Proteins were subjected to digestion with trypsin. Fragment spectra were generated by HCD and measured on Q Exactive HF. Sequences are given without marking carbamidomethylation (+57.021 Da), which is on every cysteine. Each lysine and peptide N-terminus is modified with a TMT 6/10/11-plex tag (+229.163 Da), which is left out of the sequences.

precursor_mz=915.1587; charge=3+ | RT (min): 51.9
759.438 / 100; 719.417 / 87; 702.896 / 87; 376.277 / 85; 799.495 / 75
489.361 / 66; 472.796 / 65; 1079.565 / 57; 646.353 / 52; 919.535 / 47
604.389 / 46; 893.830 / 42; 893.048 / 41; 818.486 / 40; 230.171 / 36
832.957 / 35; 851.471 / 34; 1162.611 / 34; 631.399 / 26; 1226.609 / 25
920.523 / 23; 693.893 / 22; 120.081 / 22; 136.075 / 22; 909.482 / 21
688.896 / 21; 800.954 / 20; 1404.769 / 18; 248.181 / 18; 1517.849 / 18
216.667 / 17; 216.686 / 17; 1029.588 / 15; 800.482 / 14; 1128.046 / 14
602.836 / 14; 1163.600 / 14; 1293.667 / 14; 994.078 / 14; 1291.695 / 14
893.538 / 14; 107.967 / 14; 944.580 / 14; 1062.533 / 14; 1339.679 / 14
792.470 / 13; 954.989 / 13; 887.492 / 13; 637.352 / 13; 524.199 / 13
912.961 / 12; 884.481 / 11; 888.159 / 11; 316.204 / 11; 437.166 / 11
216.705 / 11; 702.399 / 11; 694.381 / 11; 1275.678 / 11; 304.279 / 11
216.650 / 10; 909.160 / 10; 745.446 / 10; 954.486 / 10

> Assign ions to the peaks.
376.277: y1 +K, 489.361: y2 +L, 604.389: y3 +D, 719.417: y4 +D, 818.486: y5 +V, 919.535: y6 +T, 1079.565: y7 +C, 1226.609: y8 +M(ox), 1339.679: y9 +L, 944.580: b4, 472.796: b4²⁺, 602.836: b6²⁺ +ME, 1291.695: b7 +S, 646.353: b7²⁺, 1404.769: b8 +L, 702.896: b8²⁺, 759.438: b9²⁺ +L, 832.957: b10²⁺ +M(ox), 912.961: b11²⁺ +C, 1128.046: b15²⁺, 800.482: y5-H2O, 1062.533: y7-NH3, 1275.678: y9-CH4SO, 637.352: b7-H2O²⁺, 693.893: b8-H2O²⁺, 694.381: b8-NH3²⁺, 954.486: b12-H2O²⁺, 954.989: b12-NH3²⁺, 893.830: parent-CH4SO³⁺, 909.160: parent-H2O³⁺, 909.482: parent-NH3³⁺, 230.171: whole tag

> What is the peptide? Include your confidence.
EKIDMESLLM(ox)CTVDDLK
Assignment confidence: almost certain, 99%

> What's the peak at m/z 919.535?
The identity of the m/z 919.535 peak is y6: the last 6 residues (TVDDLK), charge 1+.

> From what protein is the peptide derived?
SEC23-interacting protein (Sec23ip, A6IA18), residues 665 to 681.

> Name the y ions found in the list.
y1, y2, y3, y4, y5, y6, y7, y8 and y9.